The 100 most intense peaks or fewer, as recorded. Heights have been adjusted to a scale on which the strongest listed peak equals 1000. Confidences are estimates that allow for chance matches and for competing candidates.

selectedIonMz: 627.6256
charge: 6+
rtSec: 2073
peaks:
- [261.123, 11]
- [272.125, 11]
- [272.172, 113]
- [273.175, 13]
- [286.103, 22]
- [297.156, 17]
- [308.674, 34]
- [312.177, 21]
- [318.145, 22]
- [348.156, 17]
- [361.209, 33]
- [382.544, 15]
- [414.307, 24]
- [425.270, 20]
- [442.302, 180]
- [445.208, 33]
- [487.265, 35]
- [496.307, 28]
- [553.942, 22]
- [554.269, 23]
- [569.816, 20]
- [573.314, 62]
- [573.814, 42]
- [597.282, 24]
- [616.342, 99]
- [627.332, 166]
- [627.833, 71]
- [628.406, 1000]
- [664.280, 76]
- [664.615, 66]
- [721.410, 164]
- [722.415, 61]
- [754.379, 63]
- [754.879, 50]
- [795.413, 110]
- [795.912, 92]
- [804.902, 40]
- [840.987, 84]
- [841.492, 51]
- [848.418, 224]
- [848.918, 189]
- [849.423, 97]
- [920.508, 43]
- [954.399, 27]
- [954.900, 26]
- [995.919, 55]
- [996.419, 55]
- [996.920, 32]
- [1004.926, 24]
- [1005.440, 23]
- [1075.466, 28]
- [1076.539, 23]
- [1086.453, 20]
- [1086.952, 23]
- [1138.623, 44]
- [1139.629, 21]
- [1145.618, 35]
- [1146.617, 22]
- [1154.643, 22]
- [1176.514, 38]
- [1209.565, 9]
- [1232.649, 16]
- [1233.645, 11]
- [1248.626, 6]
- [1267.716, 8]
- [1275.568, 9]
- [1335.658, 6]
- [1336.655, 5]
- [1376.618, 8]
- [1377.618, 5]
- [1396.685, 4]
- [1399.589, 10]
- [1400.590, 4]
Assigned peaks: y2 at 312.177, y6 at 721.410, y6(2+) at 361.209, y8 at 920.508, y10 at 1145.618, y10(2+) at 573.314, y10(3+) at 382.544, y11 at 1232.649, y14(2+) at 795.413, b13 at 1399.589, b17(2+) at 954.399, b18(2+) at 1004.926, b19(2+) at 1086.453, b3-18 at 286.103, b18-18(2+) at 995.919, int PQA at 297.156, int PYS at 348.156, int PPYS at 445.208, y10(2+) isotope at 573.814, y6 isotope at 722.415, y14(2+) isotope at 795.912, b17(2+) isotope at 954.900, b18-18(2+) isotope at 996.419, b18-18(2+) 2nd isotope at 996.920, b19(2+) isotope at 1086.952, y10 isotope at 1146.617, y11 isotope at 1233.645, b13 isotope at 1400.590
What it could be:
1. SSEPVREDSSGMHHENQTYPPYSPQAQPQAIHR: very likely
Modified residues: none | Mass error: +0.4 ppm | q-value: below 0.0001 | From protein: Tight junction protein 1 (Tjp1, P39447) | Protein positions: 877-909 | Species: Mus musculus | Measured neutral mass: 3759.710 Da

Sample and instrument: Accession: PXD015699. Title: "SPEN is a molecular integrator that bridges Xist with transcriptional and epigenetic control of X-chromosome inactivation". The origin of the sample is Mus musculus. Sample conditions: material: nuclear extract; extract: GFP-trap immunoprecipitate. Protein cleavage by trypsin. Run on Q Exactive HF-X, fragmented with HCD.